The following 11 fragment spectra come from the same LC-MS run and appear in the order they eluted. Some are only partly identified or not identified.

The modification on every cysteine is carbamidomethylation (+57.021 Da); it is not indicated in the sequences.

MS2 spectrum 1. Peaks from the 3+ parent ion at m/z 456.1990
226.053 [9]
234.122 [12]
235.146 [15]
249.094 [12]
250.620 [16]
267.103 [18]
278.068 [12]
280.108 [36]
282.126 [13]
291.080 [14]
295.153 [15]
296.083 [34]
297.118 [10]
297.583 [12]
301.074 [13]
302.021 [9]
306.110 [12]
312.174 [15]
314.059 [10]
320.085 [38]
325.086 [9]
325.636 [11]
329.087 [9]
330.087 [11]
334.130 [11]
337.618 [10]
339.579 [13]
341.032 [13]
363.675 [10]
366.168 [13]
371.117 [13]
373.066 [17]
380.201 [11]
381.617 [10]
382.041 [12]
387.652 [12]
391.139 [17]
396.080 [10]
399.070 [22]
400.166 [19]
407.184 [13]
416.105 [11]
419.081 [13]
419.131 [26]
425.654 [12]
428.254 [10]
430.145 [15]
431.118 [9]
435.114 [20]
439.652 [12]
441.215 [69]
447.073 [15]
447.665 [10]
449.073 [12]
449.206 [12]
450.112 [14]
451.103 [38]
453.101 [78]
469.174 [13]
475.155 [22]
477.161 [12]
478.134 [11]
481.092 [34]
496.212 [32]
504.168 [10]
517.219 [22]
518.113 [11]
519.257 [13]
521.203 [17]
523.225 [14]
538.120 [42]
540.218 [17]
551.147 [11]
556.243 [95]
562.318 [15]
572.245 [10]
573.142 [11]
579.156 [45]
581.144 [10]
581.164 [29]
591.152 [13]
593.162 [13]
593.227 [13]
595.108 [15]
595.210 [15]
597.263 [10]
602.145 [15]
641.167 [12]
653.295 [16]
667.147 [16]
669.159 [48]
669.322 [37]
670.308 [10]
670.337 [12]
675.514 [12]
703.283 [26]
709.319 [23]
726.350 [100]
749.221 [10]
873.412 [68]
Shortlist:
  GFQCFGLDEHR isolated at M+1 (0.95)
Assignments:
- y2+, 312.174
- y6++, 363.675
- y3+, 441.215
- y8++, 517.219
- y4+, 556.243
- y9-H2O++, 572.245
- y5+, 669.322
- y6-NH3+, 709.319
- y6+, 726.350
- y7+, 873.412

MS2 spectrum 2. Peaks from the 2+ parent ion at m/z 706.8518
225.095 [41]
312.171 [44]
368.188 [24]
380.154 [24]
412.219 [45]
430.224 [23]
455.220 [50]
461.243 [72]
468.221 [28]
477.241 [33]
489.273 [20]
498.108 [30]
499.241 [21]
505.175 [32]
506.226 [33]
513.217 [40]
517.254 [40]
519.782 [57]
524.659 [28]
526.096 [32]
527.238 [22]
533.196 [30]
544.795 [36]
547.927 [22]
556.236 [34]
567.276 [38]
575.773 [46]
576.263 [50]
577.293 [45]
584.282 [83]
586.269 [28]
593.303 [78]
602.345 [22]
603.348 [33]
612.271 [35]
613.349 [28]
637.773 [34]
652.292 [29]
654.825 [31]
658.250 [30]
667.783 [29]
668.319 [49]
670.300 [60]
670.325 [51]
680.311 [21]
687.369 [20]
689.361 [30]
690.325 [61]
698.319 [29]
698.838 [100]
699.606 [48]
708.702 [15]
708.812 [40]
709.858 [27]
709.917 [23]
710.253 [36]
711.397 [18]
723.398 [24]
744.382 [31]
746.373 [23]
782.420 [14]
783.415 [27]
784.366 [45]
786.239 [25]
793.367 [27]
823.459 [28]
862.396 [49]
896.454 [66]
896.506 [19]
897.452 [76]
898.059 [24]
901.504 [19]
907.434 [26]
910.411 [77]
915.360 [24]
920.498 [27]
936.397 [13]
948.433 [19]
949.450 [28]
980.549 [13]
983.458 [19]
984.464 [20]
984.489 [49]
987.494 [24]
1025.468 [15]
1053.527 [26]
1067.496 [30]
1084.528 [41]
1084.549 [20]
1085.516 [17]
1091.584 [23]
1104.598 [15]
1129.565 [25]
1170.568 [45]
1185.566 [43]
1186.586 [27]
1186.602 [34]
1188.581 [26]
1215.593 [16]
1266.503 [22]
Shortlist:
  NITTSNLIEDHR (0.99)
Assignments:
- y2+, 312.171
- b4-H2O+, 412.219
- b4+, 430.224
- b5-H2O+, 499.241
- b5+, 517.254
- y4+, 556.236
- y10-H2O++, 584.282
- y10++, 593.303
- y5-NH3+, 652.292
- b7+, 744.382
- y6+, 782.420
- y7+, 896.454
- y9-NH3+, 1067.496
- y9+, 1084.528
- y10+, 1185.566

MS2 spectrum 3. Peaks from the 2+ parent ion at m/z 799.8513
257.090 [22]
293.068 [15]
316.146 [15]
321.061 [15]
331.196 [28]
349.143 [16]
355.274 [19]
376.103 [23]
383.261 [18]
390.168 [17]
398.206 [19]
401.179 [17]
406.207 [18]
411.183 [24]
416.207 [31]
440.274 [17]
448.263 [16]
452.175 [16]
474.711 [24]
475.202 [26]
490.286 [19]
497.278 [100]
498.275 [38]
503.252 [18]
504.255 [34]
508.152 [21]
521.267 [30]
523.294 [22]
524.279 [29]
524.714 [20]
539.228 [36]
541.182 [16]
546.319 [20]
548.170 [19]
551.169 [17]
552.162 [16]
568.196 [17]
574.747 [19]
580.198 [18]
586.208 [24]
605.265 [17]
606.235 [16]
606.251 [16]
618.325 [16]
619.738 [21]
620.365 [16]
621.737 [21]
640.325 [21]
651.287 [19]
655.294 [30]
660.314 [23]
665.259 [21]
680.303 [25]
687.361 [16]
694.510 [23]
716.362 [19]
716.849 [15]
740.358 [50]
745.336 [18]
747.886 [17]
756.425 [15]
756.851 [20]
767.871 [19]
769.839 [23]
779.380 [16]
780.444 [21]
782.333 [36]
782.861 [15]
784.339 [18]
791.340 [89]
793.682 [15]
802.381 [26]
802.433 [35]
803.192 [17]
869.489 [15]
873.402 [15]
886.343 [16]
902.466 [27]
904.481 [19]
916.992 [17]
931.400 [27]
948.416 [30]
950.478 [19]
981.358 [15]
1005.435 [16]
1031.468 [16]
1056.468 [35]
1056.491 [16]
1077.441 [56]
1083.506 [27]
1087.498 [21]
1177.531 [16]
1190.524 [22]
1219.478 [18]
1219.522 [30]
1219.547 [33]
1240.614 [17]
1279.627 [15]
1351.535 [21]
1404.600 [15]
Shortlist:
  CCTFQHFQELTK (0.35)
Assignments:
- a2+, 293.068
- b2+, 321.061
- y4+, 490.286
- b4-H2O+, 551.169
- b9++, 619.738
- precursor-NH3++, 791.340
- y7+, 902.466
- b7+, 981.358
- b10+, 1351.535

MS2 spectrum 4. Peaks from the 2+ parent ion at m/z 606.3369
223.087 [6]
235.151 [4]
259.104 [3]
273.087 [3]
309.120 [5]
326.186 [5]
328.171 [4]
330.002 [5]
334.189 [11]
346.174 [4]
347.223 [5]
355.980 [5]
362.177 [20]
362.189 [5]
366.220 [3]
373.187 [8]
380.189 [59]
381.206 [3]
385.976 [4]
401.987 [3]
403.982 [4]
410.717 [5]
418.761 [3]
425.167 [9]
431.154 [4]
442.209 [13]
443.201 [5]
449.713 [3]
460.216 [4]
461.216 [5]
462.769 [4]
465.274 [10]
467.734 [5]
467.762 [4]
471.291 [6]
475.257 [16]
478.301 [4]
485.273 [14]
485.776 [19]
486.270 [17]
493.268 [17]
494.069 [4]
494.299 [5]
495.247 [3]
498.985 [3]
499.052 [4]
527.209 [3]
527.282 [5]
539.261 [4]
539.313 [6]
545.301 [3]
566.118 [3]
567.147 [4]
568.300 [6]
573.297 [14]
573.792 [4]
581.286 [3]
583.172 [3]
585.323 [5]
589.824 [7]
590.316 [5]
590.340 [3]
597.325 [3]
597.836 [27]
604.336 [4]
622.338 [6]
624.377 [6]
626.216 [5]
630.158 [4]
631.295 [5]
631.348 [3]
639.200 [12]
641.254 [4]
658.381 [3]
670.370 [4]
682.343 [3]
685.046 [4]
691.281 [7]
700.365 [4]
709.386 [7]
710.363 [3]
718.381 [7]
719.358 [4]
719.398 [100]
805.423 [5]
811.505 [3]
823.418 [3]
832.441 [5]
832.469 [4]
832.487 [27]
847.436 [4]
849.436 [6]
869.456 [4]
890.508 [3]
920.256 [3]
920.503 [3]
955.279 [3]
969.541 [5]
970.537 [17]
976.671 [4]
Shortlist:
  EIHLPQFSLK (0.99)
Assignments:
- y3+, 347.223
- b3-H2O+, 362.177
- b3+, 380.189
- internal-PQFS, 460.216
- a4+, 465.274
- b8-H2O++, 467.734
- b4-H2O+, 475.257
- y8++, 485.273
- internal-LPQF, 486.270
- b4+, 493.268
- y4+, 494.299
- internal-PQFSL, 573.297
- b5+, 590.316
- precursor-H2O++, 597.325
- precursor-NH3++, 597.836
- y5-H2O+, 604.336
- y5+, 622.338
- b6-H2O+, 700.365
- b6+, 718.381
- y6+, 719.398
- y7+, 832.487
- b7-H2O+, 847.436
- y8+, 969.541

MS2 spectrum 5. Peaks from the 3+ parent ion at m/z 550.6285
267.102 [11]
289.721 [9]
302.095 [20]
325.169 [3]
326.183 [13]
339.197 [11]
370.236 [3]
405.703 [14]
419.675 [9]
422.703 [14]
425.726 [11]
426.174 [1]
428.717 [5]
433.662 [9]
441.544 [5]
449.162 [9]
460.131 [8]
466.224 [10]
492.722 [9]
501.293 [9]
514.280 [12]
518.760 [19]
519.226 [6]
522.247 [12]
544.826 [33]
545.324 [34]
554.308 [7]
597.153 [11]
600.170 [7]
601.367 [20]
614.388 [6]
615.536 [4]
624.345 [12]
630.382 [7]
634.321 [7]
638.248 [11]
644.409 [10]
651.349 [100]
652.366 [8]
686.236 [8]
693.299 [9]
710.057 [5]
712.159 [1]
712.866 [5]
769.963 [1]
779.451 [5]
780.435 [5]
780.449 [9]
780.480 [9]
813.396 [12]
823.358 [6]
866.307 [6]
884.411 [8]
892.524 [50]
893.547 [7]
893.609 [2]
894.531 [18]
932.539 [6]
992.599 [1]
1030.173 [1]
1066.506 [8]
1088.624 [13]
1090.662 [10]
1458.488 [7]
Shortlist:
  DDAFLPVLKPHLER (0.99)
Assignments:
- b3+, 302.095
- b4+, 449.162
- y9++, 544.826
- y9++ M+1, 545.324
- y10++, 601.367
- y5-NH3+, 634.321
- y5+, 651.349
- y6+, 779.451
- y7+, 892.524

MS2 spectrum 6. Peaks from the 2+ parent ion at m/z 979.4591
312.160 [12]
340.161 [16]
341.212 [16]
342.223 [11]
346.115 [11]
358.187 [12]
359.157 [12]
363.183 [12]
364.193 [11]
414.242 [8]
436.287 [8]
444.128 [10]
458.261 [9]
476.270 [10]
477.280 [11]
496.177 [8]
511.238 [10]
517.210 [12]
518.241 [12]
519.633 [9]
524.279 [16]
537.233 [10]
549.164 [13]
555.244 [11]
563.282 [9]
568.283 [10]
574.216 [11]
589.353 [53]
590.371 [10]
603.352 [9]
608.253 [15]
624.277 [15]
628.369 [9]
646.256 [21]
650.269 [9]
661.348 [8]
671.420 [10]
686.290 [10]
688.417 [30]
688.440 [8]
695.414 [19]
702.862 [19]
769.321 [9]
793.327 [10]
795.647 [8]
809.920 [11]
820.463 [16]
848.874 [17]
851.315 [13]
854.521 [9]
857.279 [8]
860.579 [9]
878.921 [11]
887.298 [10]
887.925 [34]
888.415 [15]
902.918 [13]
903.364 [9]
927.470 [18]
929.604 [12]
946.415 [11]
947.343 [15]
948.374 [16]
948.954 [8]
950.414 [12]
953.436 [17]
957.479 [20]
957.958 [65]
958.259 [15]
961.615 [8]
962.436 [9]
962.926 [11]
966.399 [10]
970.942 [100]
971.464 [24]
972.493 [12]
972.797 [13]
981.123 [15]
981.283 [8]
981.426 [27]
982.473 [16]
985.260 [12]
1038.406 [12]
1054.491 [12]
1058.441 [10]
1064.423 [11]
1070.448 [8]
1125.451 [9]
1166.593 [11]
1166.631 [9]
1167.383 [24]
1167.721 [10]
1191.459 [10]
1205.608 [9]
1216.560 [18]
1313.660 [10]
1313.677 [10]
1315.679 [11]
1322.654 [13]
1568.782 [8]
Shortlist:
  GQK[Carbamyl]CEFQDAYVLLSEK (0.40)
Assignments:
- b3-NH3+, 340.161
- y3+, 363.183
- y4-H2O+, 458.261
- y4+, 476.270
- b4+, 517.210
- y5+, 589.353
- b5+, 646.256
- y6+, 688.417
- b6+, 793.327
- b7-H2O+, 903.364
- precursor-NH3++, 970.942

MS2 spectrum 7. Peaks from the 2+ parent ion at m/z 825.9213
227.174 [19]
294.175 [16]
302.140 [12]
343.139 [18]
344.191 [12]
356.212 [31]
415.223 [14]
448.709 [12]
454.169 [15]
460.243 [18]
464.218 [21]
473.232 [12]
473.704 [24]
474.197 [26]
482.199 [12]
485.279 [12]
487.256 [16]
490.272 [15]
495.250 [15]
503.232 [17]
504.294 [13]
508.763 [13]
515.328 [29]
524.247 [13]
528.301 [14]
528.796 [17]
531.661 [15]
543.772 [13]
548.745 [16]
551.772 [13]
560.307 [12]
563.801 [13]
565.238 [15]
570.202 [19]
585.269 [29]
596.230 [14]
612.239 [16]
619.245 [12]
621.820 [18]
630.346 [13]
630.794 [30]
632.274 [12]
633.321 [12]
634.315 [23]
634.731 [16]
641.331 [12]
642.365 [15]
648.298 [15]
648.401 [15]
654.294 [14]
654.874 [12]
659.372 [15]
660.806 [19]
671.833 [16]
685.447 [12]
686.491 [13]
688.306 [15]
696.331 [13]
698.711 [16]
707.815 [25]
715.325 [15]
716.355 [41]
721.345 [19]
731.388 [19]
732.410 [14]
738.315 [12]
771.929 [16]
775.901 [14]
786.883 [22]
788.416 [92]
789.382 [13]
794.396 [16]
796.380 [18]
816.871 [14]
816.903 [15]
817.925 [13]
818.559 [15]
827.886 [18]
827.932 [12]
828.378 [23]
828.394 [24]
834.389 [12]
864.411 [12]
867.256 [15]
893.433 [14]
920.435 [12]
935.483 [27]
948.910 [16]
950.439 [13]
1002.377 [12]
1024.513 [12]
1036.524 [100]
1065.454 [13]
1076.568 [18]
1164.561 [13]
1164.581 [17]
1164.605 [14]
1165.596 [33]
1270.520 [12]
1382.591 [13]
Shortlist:
  LLEMQTFGTN[Deamidated]NLLR (0.85)
  LLEMQTFGTNN[Deamidated]LLR (0.10)
Assignments, assuming the first:
- b2+, 227.174
- b3+, 356.212
- b4+, 487.256
- y4+, 515.328
- y5+, 630.346
- b6+, 716.355
- y6+, 731.388
- y7+, 788.416
- precursor-H2O++, 816.903
- b8+, 920.435
- y8+, 935.483
- y9+, 1036.524
- y10+, 1164.605

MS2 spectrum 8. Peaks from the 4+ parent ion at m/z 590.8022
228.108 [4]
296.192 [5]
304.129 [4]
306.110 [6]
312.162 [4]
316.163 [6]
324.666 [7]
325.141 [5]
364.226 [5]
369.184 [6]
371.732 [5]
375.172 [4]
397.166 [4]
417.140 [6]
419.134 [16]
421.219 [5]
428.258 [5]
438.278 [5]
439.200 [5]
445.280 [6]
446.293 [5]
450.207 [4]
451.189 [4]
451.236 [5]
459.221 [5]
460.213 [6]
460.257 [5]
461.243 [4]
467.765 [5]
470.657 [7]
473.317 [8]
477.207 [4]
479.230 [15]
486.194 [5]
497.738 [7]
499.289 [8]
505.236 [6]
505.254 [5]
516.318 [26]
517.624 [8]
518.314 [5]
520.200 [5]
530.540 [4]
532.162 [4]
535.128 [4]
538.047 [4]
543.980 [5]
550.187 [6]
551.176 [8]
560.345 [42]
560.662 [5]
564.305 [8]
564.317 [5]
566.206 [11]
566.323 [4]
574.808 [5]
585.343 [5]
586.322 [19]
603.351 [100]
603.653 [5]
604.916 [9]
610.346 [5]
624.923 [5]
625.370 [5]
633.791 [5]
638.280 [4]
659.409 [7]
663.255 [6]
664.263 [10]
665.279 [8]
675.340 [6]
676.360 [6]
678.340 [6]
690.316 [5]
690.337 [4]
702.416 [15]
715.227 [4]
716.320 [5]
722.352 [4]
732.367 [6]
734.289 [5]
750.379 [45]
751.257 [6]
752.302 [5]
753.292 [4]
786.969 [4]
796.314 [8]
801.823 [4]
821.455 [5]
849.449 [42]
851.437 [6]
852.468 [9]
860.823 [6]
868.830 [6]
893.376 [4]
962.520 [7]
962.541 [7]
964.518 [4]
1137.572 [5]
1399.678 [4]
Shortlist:
  NLHNITGVLMTDSDFVSAVK[Carbamyl]R (0.40)
Assignments:
- internal-TDSD, 419.134
- y3-NH3+, 428.258
- y3+, 445.280
- a4+, 451.236
- b4+, 479.230
- y4-NH3+, 499.289
- y4+, 516.318
- y5-H2O+, 585.343
- y5-NH3+, 586.322
- y5+, 603.351
- b6-H2O+, 675.340
- y6+, 702.416
- b7-H2O+, 732.367
- b7+, 750.379
- a8+, 821.455
- b8+, 849.449
- b9+, 962.541
- y8+, 964.518

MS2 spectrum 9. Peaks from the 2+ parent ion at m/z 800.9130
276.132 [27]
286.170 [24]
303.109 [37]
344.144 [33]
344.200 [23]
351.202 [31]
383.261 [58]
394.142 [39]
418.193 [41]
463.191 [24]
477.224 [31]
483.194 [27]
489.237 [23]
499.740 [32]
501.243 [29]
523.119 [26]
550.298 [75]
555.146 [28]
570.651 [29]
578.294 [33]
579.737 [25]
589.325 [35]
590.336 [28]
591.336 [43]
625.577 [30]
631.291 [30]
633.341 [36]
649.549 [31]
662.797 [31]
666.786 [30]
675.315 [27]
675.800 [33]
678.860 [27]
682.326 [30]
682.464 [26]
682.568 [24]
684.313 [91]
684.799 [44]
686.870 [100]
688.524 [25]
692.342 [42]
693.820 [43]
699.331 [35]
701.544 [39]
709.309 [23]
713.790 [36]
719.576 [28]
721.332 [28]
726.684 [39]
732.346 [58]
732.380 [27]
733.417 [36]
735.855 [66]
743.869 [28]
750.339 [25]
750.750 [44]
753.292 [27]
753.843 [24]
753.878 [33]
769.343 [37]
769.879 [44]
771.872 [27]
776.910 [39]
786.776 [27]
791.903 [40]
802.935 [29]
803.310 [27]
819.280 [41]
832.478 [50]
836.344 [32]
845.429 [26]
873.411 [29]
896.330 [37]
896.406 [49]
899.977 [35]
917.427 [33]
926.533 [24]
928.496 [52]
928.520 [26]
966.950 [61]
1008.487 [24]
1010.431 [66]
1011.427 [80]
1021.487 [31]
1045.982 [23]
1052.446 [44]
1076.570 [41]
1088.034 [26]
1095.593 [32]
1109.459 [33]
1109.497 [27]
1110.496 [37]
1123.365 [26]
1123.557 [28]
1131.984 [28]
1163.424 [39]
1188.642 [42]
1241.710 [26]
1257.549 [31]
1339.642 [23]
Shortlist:
  PMSPLQDVSTIIGSR (0.45)
Assignments:
- y13++, 686.870
- y7+, 733.417
- y14-NH3++, 743.869
- b7+, 769.343
- precursor-H2O++, 791.903
- y8+, 832.478
- y11+, 1188.642

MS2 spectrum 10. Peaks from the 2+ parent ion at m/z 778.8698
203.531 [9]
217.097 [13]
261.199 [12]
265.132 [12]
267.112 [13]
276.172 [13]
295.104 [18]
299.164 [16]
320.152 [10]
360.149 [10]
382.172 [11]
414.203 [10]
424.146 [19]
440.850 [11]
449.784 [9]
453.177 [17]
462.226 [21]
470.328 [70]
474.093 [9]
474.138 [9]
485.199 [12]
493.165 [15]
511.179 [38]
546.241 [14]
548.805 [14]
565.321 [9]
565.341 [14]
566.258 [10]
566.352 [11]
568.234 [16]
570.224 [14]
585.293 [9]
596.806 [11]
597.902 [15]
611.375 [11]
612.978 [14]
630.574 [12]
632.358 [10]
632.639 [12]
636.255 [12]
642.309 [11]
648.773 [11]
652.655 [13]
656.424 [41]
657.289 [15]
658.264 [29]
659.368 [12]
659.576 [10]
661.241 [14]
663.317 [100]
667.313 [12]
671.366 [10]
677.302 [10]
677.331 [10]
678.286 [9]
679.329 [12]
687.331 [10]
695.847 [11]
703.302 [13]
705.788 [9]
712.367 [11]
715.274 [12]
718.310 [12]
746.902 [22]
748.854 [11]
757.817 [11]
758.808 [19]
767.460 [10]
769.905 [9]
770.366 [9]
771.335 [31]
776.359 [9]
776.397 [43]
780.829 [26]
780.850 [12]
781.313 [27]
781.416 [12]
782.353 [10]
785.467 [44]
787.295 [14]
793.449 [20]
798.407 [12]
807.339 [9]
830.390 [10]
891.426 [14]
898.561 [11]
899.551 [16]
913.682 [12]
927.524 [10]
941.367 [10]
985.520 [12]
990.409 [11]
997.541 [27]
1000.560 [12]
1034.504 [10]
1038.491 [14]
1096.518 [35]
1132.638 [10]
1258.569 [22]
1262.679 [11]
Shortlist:
  NALYGFDIPLT[Phospho]PR (0.90)
Assignments:
- b3+, 299.164
- y3+, 453.177
- b4+, 462.226
- y5-H3PO4+, 565.341
- y4+, 566.258
- y5+, 663.317
- y11-H2O++, 677.331
- precursor-NH3++, 770.366
- y6+, 776.397
- y7-H3PO4+, 793.449
- y7+, 891.426
- y9-H3PO4+, 997.541
- y8+, 1038.491
- y10+, 1258.569

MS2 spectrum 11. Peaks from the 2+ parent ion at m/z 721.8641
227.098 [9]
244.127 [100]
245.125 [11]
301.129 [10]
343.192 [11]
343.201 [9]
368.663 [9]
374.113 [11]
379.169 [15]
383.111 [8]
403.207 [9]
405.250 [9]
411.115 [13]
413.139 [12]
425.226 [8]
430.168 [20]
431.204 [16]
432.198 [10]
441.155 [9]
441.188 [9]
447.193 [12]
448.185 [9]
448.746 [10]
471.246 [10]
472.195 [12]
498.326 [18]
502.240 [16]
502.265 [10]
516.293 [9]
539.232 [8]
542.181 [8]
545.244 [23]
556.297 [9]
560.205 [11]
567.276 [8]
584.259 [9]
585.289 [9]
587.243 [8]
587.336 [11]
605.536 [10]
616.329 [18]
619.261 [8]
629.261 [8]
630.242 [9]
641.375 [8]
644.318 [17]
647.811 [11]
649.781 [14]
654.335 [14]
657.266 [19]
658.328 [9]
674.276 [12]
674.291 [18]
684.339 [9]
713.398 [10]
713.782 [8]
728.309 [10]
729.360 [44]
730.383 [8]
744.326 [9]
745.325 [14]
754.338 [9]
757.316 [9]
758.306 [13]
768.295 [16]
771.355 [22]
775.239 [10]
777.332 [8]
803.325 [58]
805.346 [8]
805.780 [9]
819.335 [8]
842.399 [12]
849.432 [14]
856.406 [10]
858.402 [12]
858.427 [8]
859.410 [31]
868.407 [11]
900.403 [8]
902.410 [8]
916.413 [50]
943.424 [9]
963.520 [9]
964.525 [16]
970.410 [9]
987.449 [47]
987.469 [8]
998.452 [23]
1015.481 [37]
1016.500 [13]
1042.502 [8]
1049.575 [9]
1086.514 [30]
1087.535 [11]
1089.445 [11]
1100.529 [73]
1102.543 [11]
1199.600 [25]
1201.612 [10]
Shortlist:
  ALPFWNEEIVPQ (0.70)
Assignments:
- y2-NH3+, 227.098
- y2+, 244.127
- y3+, 343.201
- internal-WNE, 430.168
- internal-PFW, 431.204
- internal-PFWN, 545.244
- internal-PFWNE, 674.291
- b6+, 729.360
- internal-PFWNEE, 803.325
- b7+, 858.402
- b8-NH3+, 970.410
- b8+, 987.449
- b9+, 1100.529
- b10+, 1199.600

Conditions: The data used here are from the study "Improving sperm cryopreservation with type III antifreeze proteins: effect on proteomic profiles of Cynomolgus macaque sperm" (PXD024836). The sample: organism: Macaca fascicularis; material: sperm. Cleavage enzyme: trypsin. Spectra were acquired on timsTOF Pro.